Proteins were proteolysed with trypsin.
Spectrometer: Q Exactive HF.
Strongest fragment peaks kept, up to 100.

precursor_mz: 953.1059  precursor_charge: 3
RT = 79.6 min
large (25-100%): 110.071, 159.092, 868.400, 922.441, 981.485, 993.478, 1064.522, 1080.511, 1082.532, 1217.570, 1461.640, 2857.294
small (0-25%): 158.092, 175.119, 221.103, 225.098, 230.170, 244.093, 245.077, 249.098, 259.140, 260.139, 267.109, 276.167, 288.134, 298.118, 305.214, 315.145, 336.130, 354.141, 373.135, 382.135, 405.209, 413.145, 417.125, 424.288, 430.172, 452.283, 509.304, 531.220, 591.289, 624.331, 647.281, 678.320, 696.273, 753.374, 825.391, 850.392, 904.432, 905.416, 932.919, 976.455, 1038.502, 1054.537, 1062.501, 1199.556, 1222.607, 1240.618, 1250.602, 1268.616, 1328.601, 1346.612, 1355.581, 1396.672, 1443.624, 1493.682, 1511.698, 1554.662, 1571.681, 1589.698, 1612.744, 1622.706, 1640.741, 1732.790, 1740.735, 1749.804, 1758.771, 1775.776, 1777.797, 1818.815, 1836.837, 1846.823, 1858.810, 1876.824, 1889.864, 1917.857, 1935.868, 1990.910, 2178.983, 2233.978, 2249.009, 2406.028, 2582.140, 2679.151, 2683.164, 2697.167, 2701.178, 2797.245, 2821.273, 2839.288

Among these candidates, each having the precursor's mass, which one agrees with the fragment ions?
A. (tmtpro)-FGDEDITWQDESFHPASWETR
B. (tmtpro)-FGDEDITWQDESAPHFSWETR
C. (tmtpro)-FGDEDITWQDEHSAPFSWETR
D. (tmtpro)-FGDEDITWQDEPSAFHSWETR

Best fit: C
How many b and y ions match? 26 for A, 27 for B, 32 for C and 26 for D.

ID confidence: very high
Peak identities: y1 (175.119), y2 (276.167), y3 (405.209), y4 (591.289), y5 (678.320), y6 (825.391), y7 (922.441), y8 (993.478), y9 (1080.511), y10 (1217.570), y11 (1346.612), y12 (1461.640), y13 (1589.698), y14 (1775.776), y15 (1876.824), y18 (2233.978), y20 (2406.028), b1 (452.283), b2 (509.304), b3 (624.331), b4 (753.374), b5 (868.400), b6 (981.485), b7 (1082.532), b8 (1268.616), b9 (1396.672), b10 (1511.698), b11 (1640.741), b12 (1777.797), b13 2+ (932.919), b14 (1935.868), b19 (2582.140), y1-NH3 (158.092), y2-NH3 (259.140), y7-H2O (904.432), y7-NH3 (905.416), y8-NH3 (976.455), y9-H2O (1062.501), y10-H2O (1199.556), y11-H2O (1328.601), y12-H2O (1443.624), y13-H2O (1571.681), y15-H2O (1858.810), b5-H2O (850.392), b7-H2O (1064.522), b8-H2O (1250.602), b10-H2O (1493.682), b13-H2O (1846.823), b14-H2O (1917.857), b17-H2O (2249.009), a1 (424.288), a7 (1054.537), a8 (1240.618), a11 (1612.744), a12 (1749.804), prec (2857.294), HS internal (225.098), QD internal (244.093), DE internal (245.077), EH-H2O internal (249.098), TW-CO internal (260.139), EH internal (267.109), TW internal (288.134), WQ internal (315.145), EHS-H2O internal (336.130), EHS internal (354.141), QDE internal (373.135), DEH internal (382.135), GDED internal (417.125), WQD internal (430.172), TWQD internal (531.220), PFSWE internal (647.281), Imm-H (110.071), Imm-W (159.092), cleaved tag (305.214)